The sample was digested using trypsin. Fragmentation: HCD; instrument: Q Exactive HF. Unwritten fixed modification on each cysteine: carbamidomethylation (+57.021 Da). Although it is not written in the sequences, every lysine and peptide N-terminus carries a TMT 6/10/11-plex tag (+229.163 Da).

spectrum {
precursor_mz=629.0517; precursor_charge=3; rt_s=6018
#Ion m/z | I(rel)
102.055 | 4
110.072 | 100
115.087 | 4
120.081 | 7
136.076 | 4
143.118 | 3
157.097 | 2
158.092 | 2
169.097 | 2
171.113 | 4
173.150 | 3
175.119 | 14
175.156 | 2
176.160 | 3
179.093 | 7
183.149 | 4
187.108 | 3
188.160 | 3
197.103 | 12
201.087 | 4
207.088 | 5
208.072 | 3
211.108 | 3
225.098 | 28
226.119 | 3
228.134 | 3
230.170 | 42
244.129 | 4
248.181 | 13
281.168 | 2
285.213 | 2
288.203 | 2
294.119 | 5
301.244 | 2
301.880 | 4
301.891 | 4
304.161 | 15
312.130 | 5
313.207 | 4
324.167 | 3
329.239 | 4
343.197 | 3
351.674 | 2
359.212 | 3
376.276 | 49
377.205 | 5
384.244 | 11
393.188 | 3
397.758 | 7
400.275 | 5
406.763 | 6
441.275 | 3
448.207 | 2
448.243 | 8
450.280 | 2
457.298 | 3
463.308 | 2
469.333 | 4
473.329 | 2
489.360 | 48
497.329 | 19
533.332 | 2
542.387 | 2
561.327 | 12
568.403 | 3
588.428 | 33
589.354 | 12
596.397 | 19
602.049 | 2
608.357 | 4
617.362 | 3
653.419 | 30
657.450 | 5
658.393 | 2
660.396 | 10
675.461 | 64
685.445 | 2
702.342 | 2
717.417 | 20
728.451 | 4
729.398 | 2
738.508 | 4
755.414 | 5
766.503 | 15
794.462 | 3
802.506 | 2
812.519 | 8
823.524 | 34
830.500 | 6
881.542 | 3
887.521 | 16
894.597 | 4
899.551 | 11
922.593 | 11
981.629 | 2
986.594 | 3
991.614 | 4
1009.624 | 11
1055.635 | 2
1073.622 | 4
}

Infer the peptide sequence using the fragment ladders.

Precursor m/z 629.0517, charge 3+, neutral mass 1884.133 Da.

Here is the y series, read from the C-terminus and starting from water plus a proton (19.018):
y1 376.276: +357.258 = K(+229.16)
y2 489.360: +113.084 = L/I
y3 588.428: +99.068 = V
y4 675.461: +87.033 = S
y5 812.519: +137.058 = H
y6 899.551: +87.032 = S
y ion 1055.635: +156.084 = a gap consistent with R, or G + V
From the final y ion to the whole peptide (MH+): 829.51 = a gap that this step does not resolve

b ladder (N-terminus first), start = proton (1.007):
b1 377.205: +376.198 = M(+15.99) with the terminal +229.16
b2 448.243: +71.038 = A
b3 561.327: +113.084 = L/I
b4 660.396: +99.069 = V
b5 717.417: +57.021 = G
b6 830.500: +113.083 = L/I
b7 887.521: +57.021 = G
b8 986.594: +99.073 = V
b9 1073.622: +87.028 = S

Result: M[Oxidation]ALVGLGVSHSVLK, 1884.127 Da (calculated). Caveat: nothing in these steps tells L from I.

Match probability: 0.99
Annotated peaks:
110.072: imm H
675.461: y4
376.276: y1
489.360: y2
230.170: tag ion
823.524: b7-64
588.428: y3
653.419: b5-64
225.098: int. SH
717.417: b5
497.329: b3-64
596.397: b4-64
887.521: b7
766.503: b6-64
561.327: b3
197.103: int. SH-28
1009.624: b9-64
922.593: b8-64
384.244: b2-64
899.551: y6
660.396: b4
812.519: y5
448.243: b2
397.758: y5-18^2+
406.763: y5^2+
830.500: b6
294.119: int. SHS-18
207.088: int. SH-18
312.130: int. SHS
377.205: b1
657.450: y4-18
171.113: int. GL
1073.622: b9
244.129: int. GVS
986.594: b8
228.134: int. GLG
187.108: int. VS
143.118: int. GL-28
441.275: y6-18^2+
324.167: int. VSH
226.119: int. GVS-18
881.542: y6-18
1055.635: y8
533.332: a3
157.097: int. VG
802.506: a6
169.097: int. VS-18
450.280: y6^2+